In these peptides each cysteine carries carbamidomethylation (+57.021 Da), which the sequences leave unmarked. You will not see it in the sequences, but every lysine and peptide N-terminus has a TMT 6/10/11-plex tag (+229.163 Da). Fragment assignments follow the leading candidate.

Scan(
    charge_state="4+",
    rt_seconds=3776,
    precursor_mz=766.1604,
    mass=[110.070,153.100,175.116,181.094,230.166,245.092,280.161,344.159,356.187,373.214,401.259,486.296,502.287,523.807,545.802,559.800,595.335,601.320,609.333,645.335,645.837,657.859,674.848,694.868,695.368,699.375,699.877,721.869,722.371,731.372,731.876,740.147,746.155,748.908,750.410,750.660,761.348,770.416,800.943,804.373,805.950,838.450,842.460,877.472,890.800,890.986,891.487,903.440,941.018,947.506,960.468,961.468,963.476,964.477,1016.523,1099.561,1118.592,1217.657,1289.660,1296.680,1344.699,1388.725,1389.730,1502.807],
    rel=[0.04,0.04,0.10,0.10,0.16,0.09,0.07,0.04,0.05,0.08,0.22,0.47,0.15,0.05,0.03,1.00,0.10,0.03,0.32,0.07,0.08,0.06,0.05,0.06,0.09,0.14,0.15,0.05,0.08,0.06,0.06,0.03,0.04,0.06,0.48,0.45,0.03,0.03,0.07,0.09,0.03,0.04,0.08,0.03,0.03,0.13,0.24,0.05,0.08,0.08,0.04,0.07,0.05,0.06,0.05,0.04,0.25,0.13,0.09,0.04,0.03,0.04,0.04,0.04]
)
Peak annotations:
y1 175.116
y3 373.214
y4 486.296
y5 601.320
y6 761.348
y9 1289.660
y9++ 645.335
y10 1388.725
y10++ 694.868
y12++ 800.943
b3++ 401.259
b5++ 502.287
b6 1118.592
b6++ 559.800
b7 1217.657
b7++ 609.333
b8++ 657.859
b9++ 731.372
y3-NH3 356.187
b9-H2O++ 722.371
int(PM(ox)) 245.092
int(VPM(ox)) 344.159
intact tag 230.166
y9++ 13C 645.837
y10++ 13C 695.368
b9++ 13C 731.876
y10 13C 1389.730
Best hit: VKDSDDVPM(ox)VLVGNKCDLPTR (confidence 80%); else VKDSDDVPM(ox)VLVGKNCDLPTR (confidence 20%)
Two adjacent residues could be the other way round.
Neutral mass: 3060.612 Da

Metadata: This sample is of Mus musculus origin. Recorded for this sample: run type: fraction series; material: striatum; mixed conditions: vehicle + L-dopa and sitagliptin + L-dopa; fraction: fraction 05. Protease used: trypsin. Spectra were recorded on Orbitrap Exploris 240 using HCD fragmentation.